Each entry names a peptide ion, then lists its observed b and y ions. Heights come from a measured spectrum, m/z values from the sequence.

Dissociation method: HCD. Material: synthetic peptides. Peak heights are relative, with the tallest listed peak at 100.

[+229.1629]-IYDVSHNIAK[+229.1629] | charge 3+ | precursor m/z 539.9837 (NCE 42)
	343.254/23 b1
	376.276/58 y1
	406.253/3 y5^2
	447.313/80 y2
	472.756/8 b6^2
	506.318/14 b2
	529.777/10 b7^2
	560.397/32 y3
	621.345/100 b3
	674.440/32 y4
	720.413/33 b4
	807.445/57 b5
	811.499/2 y5
	898.531/1 y6

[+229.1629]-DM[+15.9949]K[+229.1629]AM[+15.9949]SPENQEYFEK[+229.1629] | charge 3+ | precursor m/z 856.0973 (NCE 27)
	345.197/43 b1
	376.276/57 y1
	460.767/14 b4^2
	505.318/57 y2
	534.285/29 b5^2
	577.801/57 b6^2
	652.387/71 y3
	690.849/43 b8^2
	706.848/43 y9^2
	747.870/43 b9^2
	811.900/57 b10^2
	815.450/100 y4
	876.421/71 b11^2
	944.493/43 y5
	957.953/29 b12^2
	1072.551/14 y6

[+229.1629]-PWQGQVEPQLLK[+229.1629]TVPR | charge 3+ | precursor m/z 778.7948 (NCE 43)
	175.119/69 y1
	272.172/88 y2
	327.223/8 b1
	371.240/27 y3
	415.276/6 y5^2
	471.819/6 y6^2
	472.288/27 y4
	513.302/80 b2
	528.361/7 y7^2
	592.390/5 y8^2
	640.916/51 y9^2
	641.361/64 b3
	698.382/54 b4
	705.438/4 y10^2
	826.441/100 b5
	829.546/15 y5
	847.512/3 y13^2
	925.509/27 b6
	932.048/4 b12^2
	942.630/14 y6
	1054.552/34 b7
	1080.633/4 b15^2
	1183.772/5 y8
	1280.825/52 y9
	1409.868/10 y10
	1508.936/4 y11
	1694.016/3 y13

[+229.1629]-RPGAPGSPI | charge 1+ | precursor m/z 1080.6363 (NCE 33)
	229.155/11 y2
	386.271/100 b1
	470.261/26 y5
	540.346/4 b3
	611.383/20 b4
	695.372/46 y8
	765.457/9 b6
	852.489/18 b7
	949.542/8 b8

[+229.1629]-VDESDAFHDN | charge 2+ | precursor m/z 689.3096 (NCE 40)
	133.061/2 y1
	248.088/4 y2
	329.239/15 b1
	385.147/23 y3
	444.266/26 b2
	532.215/2 y4
	573.308/11 b3
	603.252/1 y5
	623.283/3 b9^2
	660.340/6 b4
	775.367/100 b5
	846.404/49 b6
	993.473/16 b7

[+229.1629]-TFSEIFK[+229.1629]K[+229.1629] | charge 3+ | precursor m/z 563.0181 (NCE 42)
	331.218/72 b1
	367.270/8 y2^2
	376.276/100 y1
	440.805/22 y3^2
	478.286/31 b2
	497.347/29 y4^2
	561.868/14 y5^2
	565.318/26 b3
	605.384/33 y6^2
	656.389/13 b7^2
	678.918/45 y7^2
	694.361/82 b4
	733.534/15 y2
	807.445/41 b5
	880.602/24 y3
	954.513/17 b6
	993.686/8 y4
	1122.729/3 y5
	1209.761/7 y6

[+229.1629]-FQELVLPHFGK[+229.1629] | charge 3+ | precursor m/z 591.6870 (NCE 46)
	359.216/10 y4^2
	376.276/11 y1
	377.239/17 b1
	433.297/50 y2
	505.297/27 b2
	580.366/59 y3
	634.340/100 b3
	717.424/10 y4
	747.424/59 b4
	814.477/8 y5
	846.492/24 b5
	959.576/4 b6

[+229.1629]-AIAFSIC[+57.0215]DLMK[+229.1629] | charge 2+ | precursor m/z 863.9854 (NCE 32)
	301.207/94 b1
	376.276/75 y1
	414.291/100 b2
	485.328/84 b3
	507.316/35 y2
	620.400/91 y3
	632.397/56 b4
	719.429/42 b5
	735.427/19 y4
	832.513/26 b6
	895.458/47 y5
	992.544/9 b7
	1008.542/22 y6
	1095.574/49 y7
	1107.571/58 b8
	1220.655/21 b9
	1242.642/36 y8
	1313.679/49 y9
	1351.695/13 b10
	1426.764/21 y10